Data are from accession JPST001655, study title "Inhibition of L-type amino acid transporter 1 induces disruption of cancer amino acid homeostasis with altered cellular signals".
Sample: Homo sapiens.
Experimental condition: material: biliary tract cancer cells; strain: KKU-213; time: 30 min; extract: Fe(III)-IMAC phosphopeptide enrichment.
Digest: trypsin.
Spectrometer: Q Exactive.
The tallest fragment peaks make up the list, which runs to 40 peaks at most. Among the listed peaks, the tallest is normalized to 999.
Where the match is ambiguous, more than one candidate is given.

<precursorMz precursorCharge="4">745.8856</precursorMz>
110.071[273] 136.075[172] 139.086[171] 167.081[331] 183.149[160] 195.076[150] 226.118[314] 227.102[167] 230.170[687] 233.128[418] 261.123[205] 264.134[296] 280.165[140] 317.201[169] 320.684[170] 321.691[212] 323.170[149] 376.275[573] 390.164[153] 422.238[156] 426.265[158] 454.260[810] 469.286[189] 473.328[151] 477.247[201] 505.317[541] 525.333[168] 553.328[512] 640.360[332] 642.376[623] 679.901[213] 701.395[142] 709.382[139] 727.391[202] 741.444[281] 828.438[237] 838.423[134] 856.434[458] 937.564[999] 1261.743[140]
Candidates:
* [TMT6plex]-SHVSSEPYEPIS[Phospho]PPQVPVVHEK[TMT6plex], probability 85%
* [TMT6plex]-SHVSSEPY[Phospho]EPISPPQVPVVHEK[TMT6plex], probability 10%
The fragments leave the site open.
Molecular formula: C126[13C]8H209N30[15N]2O42P
Calculated mass: 2979.5149 Da
Mass error: -0.5 ppm
Explained intensity: 87%
Source protein: Nuclear receptor corepressor 1 (NCOR1, O75376)
Neutral mass: 2979.513 Da
Order not fixed by the main ion series: Y8-S12, P14-V16, P17-V18
What each peak is, assuming the first: 110.071 -> Imm-H, 136.075 -> Imm-Y, 226.118 -> int PQ, 227.102 -> int EP, 230.170 -> tag ion, 233.128 -> int PY-CO, 261.123 -> int PY, 317.201 -> b1, 320.684 -> b4++, 321.691 -> y3++, 323.170 -> int PPQ, 376.275 -> y1, 390.164 -> int EPY, 422.238 -> int PPQV, 426.265 -> a2, 454.260 -> b2, 469.286 -> y6++, 477.247 -> b7++, 505.317 -> y2, 525.333 -> a3, 553.328 -> b3, 640.360 -> b4, 642.376 -> y3, 679.901 -> y10++, 709.382 -> b5-H2O, 727.391 -> b5, 741.444 -> y4, 828.438 -> a6, 838.423 -> b6-H2O, 856.434 -> b6, 937.564 -> y6, 1261.743 -> y9